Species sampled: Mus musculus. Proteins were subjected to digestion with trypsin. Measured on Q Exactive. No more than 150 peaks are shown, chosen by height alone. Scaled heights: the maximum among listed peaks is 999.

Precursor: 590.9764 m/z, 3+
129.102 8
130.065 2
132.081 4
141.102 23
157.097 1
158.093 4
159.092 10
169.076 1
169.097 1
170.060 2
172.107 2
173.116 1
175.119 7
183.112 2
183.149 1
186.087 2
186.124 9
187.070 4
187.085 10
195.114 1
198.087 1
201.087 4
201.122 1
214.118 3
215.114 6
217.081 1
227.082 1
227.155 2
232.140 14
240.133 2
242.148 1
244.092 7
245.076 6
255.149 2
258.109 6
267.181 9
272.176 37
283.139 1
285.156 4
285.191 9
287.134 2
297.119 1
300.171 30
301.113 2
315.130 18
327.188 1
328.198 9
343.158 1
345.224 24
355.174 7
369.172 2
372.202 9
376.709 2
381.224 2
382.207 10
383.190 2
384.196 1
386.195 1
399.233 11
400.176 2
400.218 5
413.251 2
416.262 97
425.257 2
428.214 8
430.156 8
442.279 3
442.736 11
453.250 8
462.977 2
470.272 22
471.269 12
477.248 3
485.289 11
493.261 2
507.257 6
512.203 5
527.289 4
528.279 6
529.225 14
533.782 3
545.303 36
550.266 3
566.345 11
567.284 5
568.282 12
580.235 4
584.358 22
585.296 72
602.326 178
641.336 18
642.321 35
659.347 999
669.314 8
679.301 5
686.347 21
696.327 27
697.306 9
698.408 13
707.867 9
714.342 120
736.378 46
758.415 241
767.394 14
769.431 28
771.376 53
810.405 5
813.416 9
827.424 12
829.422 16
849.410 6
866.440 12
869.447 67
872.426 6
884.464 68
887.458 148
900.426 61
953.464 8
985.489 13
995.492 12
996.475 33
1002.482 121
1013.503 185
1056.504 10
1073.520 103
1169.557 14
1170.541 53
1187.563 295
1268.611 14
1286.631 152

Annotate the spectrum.
659.347 (y7); 1187.563 (y12); 758.415 (y8); 1013.503 (b9); 602.326 (y6); 1286.631 (y13); 887.458 (y9); 1002.482 (y10); 1073.520 (y11); 416.262 (y4); 585.296 (b11^2+); 884.464 (b8); 869.447 (y9-H2O); 1170.541 (y12-NH3); 736.378 (y15^2+); 272.176 (a2); 545.303 (y5); 642.321 (y7-NH3); 996.475 (b9-NH3); 300.171 (b2); 769.431 (b7); 345.224 (y3); 584.358 (b5); 641.336 (y7-H2O); 315.130 (internal GGEA); 829.422 (y16^2+); 232.140 (y2); 1169.557 (y12-H2O); 1268.611 (y13-H2O); 995.492 (b9-H2O); 471.269 (internal WGKV); 399.233 (y4-NH3); 442.736 (b8^2+); 485.289 (b4); 566.345 (b5-H2O); 1056.504 (y11-NH3); 159.092 (immonium W); 707.867 (y14^2+); 372.202 (internal WGK); 186.124 (internal GK); 328.198 (y3-NH3); 285.191 (internal GKV); 129.102 (internal VG-CO); 430.156 (internal NADE); 244.092 (internal GGE); 175.119 (y1); 528.279 (y5-NH3); 507.257 (b9^2+); 258.109 (internal GEA); 215.114 (y2-NH3); 245.076 (internal DE); 201.087 (internal EA); 285.156 (internal VNA); 187.070 (internal AD); 158.093 (y1-NH3); 527.289 (y5-H2O); 214.118 (internal VN); 413.251 (internal KVNA); 301.113 (internal NAD); 186.087 (internal NA); 376.709 (b7-NH3^2+); 217.081 (internal DE-CO); 343.158 (internal EVGG); 157.097 (internal VG); 242.148 (internal ALG); 173.116 (y3^2+)

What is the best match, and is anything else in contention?
LWGKVNADEVGGEALGR (0.99)

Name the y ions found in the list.
y1, y2, y3, y4, y5, y6, y7, y8, y9, y10, y11, y12, y13, y14, y15 and y16.

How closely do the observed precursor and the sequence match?
Theoretical m/z = 590.9760, thus error = +0.7 ppm.

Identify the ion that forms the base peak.
The signal at m/z 659.347 corresponds to y7, namely the last 7 residues (GGEALGR), charge 1+.